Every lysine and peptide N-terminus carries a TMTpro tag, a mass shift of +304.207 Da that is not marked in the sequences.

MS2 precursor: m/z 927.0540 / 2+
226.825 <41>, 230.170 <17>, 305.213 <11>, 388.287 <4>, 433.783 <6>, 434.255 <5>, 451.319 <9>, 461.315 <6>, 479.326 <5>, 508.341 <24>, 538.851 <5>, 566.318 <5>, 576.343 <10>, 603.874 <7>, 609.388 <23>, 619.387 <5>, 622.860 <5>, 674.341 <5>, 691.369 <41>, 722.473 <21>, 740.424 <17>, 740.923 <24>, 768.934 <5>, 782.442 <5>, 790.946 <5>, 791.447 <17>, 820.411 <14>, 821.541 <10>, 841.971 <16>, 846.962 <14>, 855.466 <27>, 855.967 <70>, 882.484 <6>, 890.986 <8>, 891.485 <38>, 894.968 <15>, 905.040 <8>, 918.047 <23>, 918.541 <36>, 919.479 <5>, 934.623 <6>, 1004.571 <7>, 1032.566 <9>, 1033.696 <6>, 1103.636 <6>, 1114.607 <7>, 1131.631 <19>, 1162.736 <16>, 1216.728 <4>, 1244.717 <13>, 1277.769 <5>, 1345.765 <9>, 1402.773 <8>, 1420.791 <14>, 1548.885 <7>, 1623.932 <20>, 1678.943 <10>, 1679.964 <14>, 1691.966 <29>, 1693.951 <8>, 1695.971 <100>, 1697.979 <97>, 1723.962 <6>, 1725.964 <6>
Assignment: RDDEVIVLTGK (0.99)
Modified residues: only the fixed ones
Molecular formula: C69[13C]14H143N17[15N]4O25
Intensity explained: 38%
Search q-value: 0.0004
Stretches of unproven order: none
Fragment assignments:
- 691.369: b3
- 891.485: a5
- 918.541: precursor-NH3++
- 508.341: y2
- 918.047: precursor-H2O++
- 609.388: y3
- 722.473: y4
- 1131.631: b7
- 1162.736: y8
- 820.411: b4
- 1244.717: b8
- 305.213: whole tag
- 576.343: b2
- 821.541: y5
- 1032.566: b6
- 1345.765: b9
- 451.319: y1
- 1402.773: b10
- 1114.607: b7-NH3
- 1004.571: a6
- 1103.636: a7
- 1033.696: y7
- 934.623: y6
- 461.315: b1
- 674.341: b3-NH3
- 1277.769: y9
- 622.860: b8++
- 919.479: b5
- 566.318: b7++
- 1216.728: a8

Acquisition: Digested with trypsin. Note that the instrument was Orbitrap Fusion Lumos.